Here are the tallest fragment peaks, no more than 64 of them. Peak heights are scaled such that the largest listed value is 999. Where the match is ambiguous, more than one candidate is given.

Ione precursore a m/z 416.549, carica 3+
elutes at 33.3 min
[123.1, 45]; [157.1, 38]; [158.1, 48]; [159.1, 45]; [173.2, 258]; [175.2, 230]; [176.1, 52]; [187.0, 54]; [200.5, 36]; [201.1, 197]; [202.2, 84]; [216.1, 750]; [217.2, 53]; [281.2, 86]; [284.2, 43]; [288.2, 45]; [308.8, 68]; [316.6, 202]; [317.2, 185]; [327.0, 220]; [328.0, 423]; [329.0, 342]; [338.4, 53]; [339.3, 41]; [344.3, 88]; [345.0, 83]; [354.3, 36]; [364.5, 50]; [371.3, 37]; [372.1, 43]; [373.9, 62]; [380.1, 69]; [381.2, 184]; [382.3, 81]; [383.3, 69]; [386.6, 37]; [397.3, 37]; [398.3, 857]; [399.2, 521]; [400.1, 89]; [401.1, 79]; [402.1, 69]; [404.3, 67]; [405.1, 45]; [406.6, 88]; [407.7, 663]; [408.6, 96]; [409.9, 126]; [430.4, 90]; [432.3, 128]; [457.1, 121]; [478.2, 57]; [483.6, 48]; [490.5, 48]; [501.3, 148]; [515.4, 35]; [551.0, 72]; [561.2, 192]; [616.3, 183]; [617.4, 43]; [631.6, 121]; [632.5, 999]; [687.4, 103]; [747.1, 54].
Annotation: y3 +VAK = 317.2 | y4 +I = 430.4 | y5 +A = 501.3 | y6 +D = 616.3 | y6²⁺ = 308.8 | y7 +A = 687.4 | y7²⁺ = 344.3 | b5 = 561.2 | b5²⁺ = 281.2 | b6²⁺ +A = 316.6 | b8²⁺ +DA = 409.9 | y2-NH3 = 201.1 | y4²⁺ or b2-NH3 = 216.1 | y6 13C = 617.4
ID: MTQEAADAIVAK (prob. 0.99)
PTMs: none; Calculated monoisotopic mass: 1246.6227 Da; Intensity explained: 26%; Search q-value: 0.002; Protein's organism: Butyrivibrio fibrisolvens; Measured neutral mass: 1246.625 Da

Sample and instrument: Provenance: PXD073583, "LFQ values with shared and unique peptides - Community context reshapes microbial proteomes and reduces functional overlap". Experimental condition: medium: YCFA medium. The proteins underwent trypsin digestion. Precursors were fragmented using CID. The fragment scans are low resolution (about ±0.5 m/z).